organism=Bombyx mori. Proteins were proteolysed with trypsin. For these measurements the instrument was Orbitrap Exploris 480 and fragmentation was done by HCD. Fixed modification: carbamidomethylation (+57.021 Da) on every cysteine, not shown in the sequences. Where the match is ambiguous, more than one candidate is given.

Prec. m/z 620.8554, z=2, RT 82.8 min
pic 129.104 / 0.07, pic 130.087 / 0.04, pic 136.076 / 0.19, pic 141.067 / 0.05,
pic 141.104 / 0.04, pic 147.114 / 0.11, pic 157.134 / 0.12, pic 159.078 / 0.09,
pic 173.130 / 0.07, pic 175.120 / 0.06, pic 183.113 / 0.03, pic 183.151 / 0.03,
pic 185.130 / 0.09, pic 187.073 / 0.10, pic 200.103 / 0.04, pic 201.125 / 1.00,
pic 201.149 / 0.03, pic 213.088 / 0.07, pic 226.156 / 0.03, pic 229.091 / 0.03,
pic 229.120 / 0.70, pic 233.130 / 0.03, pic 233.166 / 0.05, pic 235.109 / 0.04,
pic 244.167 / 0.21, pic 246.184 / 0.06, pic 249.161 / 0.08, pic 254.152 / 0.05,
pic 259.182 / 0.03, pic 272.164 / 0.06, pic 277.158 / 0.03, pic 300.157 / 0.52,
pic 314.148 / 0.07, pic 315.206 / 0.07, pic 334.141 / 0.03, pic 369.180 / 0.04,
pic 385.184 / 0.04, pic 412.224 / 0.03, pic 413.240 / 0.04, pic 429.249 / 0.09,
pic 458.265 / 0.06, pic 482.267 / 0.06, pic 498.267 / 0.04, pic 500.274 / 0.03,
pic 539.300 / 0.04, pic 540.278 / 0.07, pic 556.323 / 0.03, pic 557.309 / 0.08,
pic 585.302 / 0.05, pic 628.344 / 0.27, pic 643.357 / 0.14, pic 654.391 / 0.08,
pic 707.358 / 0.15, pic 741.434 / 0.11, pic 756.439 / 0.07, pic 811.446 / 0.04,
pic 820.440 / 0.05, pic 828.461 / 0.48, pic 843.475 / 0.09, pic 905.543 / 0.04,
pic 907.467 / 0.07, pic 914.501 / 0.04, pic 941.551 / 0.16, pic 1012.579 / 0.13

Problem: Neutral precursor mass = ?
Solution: Using (m/z − 1.00728) × 2, the mass is 1239.696 Da.

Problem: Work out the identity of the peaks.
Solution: 147.114 y1+ +K; 244.167 y2+ +P; 315.206 y3+ +A; 429.249 y4+ +N; 557.309 y5+ +Q; 628.344 y6+ +A; 741.434 y7+ +I; 828.461 y8+ +S; 941.551 y9+ +L; 1012.579 y10+ +A; 229.120 b2+ +DI; 300.157 b3+ +A; 413.240 b4+ +L; 500.274 b5+ +S; 129.104 y1-H2O+; 130.087 y1-NH3+; 226.156 y2-H2O+; 412.224 y4-NH3+; 540.278 y5-NH3+; 811.446 y8-NH3+; 482.267 b5-H2O+; 201.125 a2+; 272.164 a3+; 157.134 int. IA-CO; 185.130 int. IA; 200.103 int. AQ; 314.148 int. AQN; 385.184 int. AQNA

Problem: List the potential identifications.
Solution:
1. DIALSIAQNAPK | fairly confident

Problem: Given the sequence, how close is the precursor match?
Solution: Theory gives m/z 620.8484; the error is then +11.2 ppm.

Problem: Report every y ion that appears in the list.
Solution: y1, y2, y3, y4, y5, y6, y7, y8, y9 and y10.